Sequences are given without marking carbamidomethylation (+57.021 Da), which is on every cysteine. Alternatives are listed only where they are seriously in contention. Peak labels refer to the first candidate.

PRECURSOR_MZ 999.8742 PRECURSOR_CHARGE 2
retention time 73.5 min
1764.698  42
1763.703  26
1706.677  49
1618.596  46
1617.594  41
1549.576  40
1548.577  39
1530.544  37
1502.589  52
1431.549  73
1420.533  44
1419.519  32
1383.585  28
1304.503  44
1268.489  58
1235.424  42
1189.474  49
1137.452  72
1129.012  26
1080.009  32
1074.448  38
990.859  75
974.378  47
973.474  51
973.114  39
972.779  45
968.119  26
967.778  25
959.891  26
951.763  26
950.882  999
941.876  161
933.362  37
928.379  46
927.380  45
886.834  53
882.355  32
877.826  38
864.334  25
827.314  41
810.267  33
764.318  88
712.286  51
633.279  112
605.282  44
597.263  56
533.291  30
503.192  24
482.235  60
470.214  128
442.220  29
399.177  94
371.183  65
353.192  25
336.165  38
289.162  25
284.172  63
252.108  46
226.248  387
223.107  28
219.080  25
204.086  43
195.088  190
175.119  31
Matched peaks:
ion	m/z
y2	284.172
y6	810.267
y9	1235.424
b2	195.088
b3	252.108
b4	399.177
b5	470.214
b6	633.279
b7	764.318
b8	927.380
b9	1074.448
b10	1189.474
b11	1304.503
b12	1419.519
b13	1548.577
y3-H3PO4	353.192
y4-H3PO4	482.235
y5-H3PO4	597.263
y6-H3PO4	712.286
y7-H3PO4	827.314
y8-H3PO4	974.378
y9-H3PO4	1137.452
y10-H3PO4	1268.489
y11-H3PO4	1431.549
y12-H3PO4	1502.589
y14-H3PO4	1706.677
y15-H3PO4	1763.703
y15-H3PO4++	882.355
b14-H3PO4	1617.594
b15-H3PO4++	877.826
a4	371.183
a5	442.220
a6	605.282
precursor-H3PO4++	950.882
precursor-H2O++	990.859
b8 M+1	928.379
b12 M+1	1420.533
b13 M+1	1549.576
b14-H3PO4 M+1	1618.596
y15-H3PO4 M+1	1764.698
Match: HGGFAYMYFDDDES[Phospho]HK (confident)
PTMs: phosphorylation on S14
Chemical formula: C86H112N21O31PS
Calculated mass: 1997.7291 Da
Precursor error: +2.4 ppm
Bonds covered: 13 of 15
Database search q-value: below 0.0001
Protein match: Ammonium transporter 1 member 1 (AMT1-1, P54144)
Protein's organism: Arabidopsis thaliana
Observed mass: 1997.734 Da
Stretches of unproven order: H1-G2, H15-K16

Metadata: The sample originates from Arabidopsis thaliana. Sample details: strain: Col-0; genotype: wild type; material: root; treatment: abscisic acid (ABA); dose: 50 µM; time: 0 min; extract: phosphopeptide enrichment (HAMMOC). Proteolytic enzyme: trypsin. MS/MS on Q Exactive, fragmentation by HCD.